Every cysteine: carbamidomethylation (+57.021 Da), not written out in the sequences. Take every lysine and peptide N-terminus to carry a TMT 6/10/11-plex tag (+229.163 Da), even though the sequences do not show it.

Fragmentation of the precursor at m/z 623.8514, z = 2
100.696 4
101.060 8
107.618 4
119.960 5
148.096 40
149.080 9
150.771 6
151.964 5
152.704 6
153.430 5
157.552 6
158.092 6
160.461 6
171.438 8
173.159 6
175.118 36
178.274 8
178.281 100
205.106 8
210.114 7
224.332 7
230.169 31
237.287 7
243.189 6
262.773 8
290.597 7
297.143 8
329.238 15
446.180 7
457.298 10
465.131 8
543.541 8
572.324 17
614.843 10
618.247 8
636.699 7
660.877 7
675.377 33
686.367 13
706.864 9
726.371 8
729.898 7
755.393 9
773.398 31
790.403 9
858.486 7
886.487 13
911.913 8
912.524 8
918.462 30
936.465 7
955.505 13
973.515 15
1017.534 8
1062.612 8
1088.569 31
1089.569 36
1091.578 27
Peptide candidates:
1) VQDNSISVR - 0.99
Elemental formula: C49[13C]4H92N15[15N]O18 | Calculated monoisotopic mass: 1245.6880 Da | Mass error: +0.2 ppm | Bonds covered: 8 of 8 | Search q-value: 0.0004 | Specificity: one end was not made by the enzyme
Explained peaks:
ion	m/z
y(1)	175.118
y(6)	675.377
cleaved tag	230.169
b(5)	773.398
y(8)	918.462
b(3)	572.324
b(1)	329.238
b(7)	973.515
b(6)	886.487
b(7)-H2O	955.505
b(4)	686.367
b(2)	457.298
p-H2O^2+	614.843
y(7)	790.403
b(5)-H2O	755.393
a(6)	858.486
y(1)-NH3	158.092

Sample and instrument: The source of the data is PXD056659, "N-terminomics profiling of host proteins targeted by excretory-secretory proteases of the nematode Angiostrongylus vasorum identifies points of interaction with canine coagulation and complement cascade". The study covers Canis lupus familiaris and Angiostrongylus vasorum. Sample conditions: material: serum; health: healthy; tmt channels: Angiostrongylus vasorum ESP-treated and PBS control, 5 dogs each; extract: post-polymer N-terminal peptides (TAILS). The proteins underwent trypsin digestion. Spectra from Orbitrap Fusion Lumos, fragmentation method HCD.